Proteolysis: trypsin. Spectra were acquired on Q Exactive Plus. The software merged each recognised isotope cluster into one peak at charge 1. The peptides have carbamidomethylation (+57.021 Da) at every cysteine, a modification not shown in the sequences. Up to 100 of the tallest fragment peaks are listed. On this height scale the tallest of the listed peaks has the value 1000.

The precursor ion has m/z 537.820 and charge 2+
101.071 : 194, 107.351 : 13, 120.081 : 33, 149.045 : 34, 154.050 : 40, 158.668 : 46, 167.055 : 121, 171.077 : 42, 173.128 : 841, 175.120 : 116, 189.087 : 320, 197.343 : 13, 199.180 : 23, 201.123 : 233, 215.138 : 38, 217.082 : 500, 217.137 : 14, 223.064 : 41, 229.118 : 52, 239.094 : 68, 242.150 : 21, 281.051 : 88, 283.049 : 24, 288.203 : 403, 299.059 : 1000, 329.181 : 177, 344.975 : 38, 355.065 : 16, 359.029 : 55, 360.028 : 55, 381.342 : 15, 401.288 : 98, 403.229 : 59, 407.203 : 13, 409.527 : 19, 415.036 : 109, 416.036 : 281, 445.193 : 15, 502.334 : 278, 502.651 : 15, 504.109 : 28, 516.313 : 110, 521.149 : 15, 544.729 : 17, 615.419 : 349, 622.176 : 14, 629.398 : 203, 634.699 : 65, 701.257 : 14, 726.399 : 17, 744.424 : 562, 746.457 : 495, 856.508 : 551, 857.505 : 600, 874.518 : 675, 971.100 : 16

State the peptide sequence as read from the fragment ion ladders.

The precursor ion (m/z 537.820, charge 2+) has a neutral mass of 1073.625 Da.

From the C-terminus, the y series, with water plus one proton (19.018) as its origin:
y1 175.120: +156.102 = R
y2 288.203: +113.083 = L/I
y3 401.288: +113.085 = L/I
y4 502.334: +101.046 = T
y5 615.419: +113.085 = L/I
y6 746.457: +131.038 = M
y7 874.518: +128.061 = Q
MH+ minus the last y ion: 200.11 = a gap (could be L/I + S, or T + V, in either order)

Take a proton (1.007) as the start and read the b series from the N-terminus:
b2 201.123: +200.116 = a gap (could be L/I + S, or T + V, in either order)
b3 329.181: +128.058 = Q

The steps fix {200.116}QMLTLLR, where a mass stands for residues that they leave open. L stands for leucine or isoleucine, which have the same mass.

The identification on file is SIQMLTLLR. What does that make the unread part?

SI accounts for the 200.116 gap (calc. 200.116).
The peptide's calculated mass is 1073.627 Da.

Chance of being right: 99%
Matched peaks:
101.071 immonium Q
173.128 a2
175.120 y1
201.123 b2
215.138 internal-LT
242.150 internal-IQ
288.203 y2
329.181 b3
401.288 y3
502.334 y4
615.419 y5
746.457 y6
856.508 y7-H2O
857.505 y7-H2O 13C
874.518 y7